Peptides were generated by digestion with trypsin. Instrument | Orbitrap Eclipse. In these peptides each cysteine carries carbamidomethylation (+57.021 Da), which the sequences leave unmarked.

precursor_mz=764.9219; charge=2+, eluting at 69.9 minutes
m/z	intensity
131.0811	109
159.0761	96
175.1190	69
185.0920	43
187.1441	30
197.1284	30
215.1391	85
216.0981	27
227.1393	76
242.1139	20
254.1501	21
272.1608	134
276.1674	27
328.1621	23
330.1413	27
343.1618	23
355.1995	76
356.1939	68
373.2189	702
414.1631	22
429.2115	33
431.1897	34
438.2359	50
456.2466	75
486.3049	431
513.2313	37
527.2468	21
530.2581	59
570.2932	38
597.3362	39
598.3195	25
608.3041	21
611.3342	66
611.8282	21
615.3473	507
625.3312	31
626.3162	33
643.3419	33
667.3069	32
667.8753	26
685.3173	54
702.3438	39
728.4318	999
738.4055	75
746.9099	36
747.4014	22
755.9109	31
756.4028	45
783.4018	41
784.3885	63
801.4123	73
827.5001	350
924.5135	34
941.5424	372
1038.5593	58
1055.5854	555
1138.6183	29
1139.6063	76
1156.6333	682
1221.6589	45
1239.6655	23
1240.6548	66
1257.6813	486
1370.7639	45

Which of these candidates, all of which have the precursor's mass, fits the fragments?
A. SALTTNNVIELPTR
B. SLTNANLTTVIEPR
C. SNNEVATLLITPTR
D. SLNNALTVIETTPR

Selected: A, SALTTNNVIELPTR. In terms of matched b and y ions, the counts are 16 for A, 2 for B, 5 for C and 6 for D.

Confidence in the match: secure
Peaks accounted for: 175.1190: y1 | 276.1674: y2 | 373.2189: y3 | 486.3049: y4 | 615.3473: y5 | 728.4318: y6 | 827.5001: y7 | 941.5424: y8 | 1055.5854: y9 | 1257.6813: y11 | 1370.7639: y12 | 159.0761: b2 | 272.1608: b3 | 702.3438: b7 | 801.4123: b8 | 1156.6333: b11 | 356.1939: y3-NH3 | 597.3362: y5-H2O | 598.3195: y5-NH3 | 924.5135: y8-NH3 | 1038.5593: y9-NH3 | 1239.6655: y11-H2O | 1240.6548: y11-NH3 | 254.1501: b3-H2O | 355.1995: b4-H2O | 456.2466: b5-H2O | 570.2932: b6-H2O | 685.3173: b7-NH3 | 783.4018: b8-H2O | 784.3885: b8-NH3 | 1138.6183: b11-H2O | 1139.6063: b11-NH3 | 131.0811: a2 | 755.9109: p-H2O^2 | 756.4028: p-NH3^2 | 187.1441: int LT-CO | 197.1284: int LT-H2O | 215.1391: int LT | 216.0981: int TN | 328.1621: int NNV | 330.1413: int TNN | 429.2115: int TNNV | 431.1897: int TTNN